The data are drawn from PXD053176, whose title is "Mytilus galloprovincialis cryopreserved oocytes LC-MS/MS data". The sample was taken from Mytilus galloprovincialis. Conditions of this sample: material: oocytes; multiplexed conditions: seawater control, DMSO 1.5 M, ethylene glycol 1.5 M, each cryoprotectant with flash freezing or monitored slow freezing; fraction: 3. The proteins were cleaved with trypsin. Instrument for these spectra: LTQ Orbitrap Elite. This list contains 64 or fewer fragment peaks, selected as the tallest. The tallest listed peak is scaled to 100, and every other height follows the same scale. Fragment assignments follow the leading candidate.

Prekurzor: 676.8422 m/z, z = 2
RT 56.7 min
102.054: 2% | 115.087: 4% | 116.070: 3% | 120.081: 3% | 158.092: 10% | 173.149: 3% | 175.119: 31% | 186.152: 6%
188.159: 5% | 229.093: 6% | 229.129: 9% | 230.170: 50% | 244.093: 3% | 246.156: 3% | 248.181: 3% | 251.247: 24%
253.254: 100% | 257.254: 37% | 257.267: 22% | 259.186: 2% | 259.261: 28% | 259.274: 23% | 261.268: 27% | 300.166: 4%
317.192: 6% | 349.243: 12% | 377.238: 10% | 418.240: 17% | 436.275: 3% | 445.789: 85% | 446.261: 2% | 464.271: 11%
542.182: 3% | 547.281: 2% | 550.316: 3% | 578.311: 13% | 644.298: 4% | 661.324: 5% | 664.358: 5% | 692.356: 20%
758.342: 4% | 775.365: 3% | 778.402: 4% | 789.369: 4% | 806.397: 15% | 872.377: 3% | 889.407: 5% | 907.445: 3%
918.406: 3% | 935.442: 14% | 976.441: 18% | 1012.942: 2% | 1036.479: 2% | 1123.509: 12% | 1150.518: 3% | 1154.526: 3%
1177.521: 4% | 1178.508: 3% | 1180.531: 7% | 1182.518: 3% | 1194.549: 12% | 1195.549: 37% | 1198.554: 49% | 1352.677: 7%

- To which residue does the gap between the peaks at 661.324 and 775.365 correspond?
  With a residue mass of 114.043, asparagine (N) matches the gap of 114.041.

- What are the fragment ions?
    102.054 imm(E)
  120.081 imm(F)
  158.092 y(1)-NH3
  175.119 y(1)
  229.129 y(2)-NH3
  230.170 whole tag
  246.156 y(2)
  300.166 y(3)-NH3
  317.192 y(3)
  349.243 a(1)
  377.238 b(1)
  418.240 y(4)
  436.275 a(2)
  446.261 b(2)-H2O
  464.271 b(2)
  547.281 y(5)
  550.316 a(3)
  578.311 b(3)
  644.298 y(6)-NH3
  661.324 y(6)
  664.358 a(4)
  692.356 b(4)
  758.342 y(7)-NH3
  775.365 y(7)
  778.402 a(5)
  789.369 b(5)-NH3
  806.397 b(5)
  872.377 y(8)-NH3
  889.407 y(8)
  907.445 a(6)
  918.406 b(6)-NH3
  935.442 b(6)
  976.441 y(9)
  1036.479 b(7)
  1352.677 parent

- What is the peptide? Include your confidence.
  1. [TMT6plex]-FSNNNETAAR | secure

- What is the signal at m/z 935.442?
  At m/z 935.442: b(6), corresponding to the first 6 residues (FSNNNE), charge 1+.